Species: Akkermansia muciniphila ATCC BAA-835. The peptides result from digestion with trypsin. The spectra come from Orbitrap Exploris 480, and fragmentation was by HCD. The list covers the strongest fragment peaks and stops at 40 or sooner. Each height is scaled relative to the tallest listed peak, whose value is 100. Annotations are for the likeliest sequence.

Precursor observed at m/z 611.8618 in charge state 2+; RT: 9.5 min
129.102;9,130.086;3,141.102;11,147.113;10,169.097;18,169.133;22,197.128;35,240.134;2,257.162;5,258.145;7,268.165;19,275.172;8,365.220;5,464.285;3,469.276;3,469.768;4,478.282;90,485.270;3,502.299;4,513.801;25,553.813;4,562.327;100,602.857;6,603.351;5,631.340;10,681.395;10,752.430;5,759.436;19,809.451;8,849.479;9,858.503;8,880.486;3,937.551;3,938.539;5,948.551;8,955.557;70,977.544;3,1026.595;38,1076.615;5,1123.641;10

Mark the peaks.
y10++ = 562.327, y8++ = 478.282, y8 = 955.557, y9 = 1026.595, b2 = 197.128, y9++ = 513.801, a2 = 169.133, b3 = 268.165, y6 = 759.436, internal PA = 169.097, internal PA-CO = 141.102, y1 = 147.113, y10 = 1123.641, y5 = 631.340, internal PVKEQV = 681.395, b8 = 849.479, y1-H2O = 129.102, b9 = 948.551, y7 = 858.503, y2 = 275.172, y2-NH3 = 258.145, precursor-H2O++ = 602.857, precursor-NH3++ = 603.351, y2-H2O = 257.162, b10 = 1076.615, y8-NH3 = 938.539, b4 = 365.220, y8-NH3++ = 469.768, y4 = 502.299, y10-NH3++ = 553.813, y1-NH3 = 130.086, y4-NH3 = 485.270, b5 = 464.285, y8-H2O = 937.551, y8-H2O++ = 469.276

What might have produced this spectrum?
- VPAPVKEQVQK	99%

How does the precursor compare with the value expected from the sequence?
The expected m/z is 611.8613, making the error +0.8 ppm.

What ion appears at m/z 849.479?
Ion b8 is the peak at m/z 849.479: the first 8 residues (VPAPVKEQ), charge 1+.

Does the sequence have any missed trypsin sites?
Yes; the enzyme missed 1, after K6.

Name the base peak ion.
The peak at m/z 562.327 is y10++: the last 10 residues (PAPVKEQVQK), charge 2+.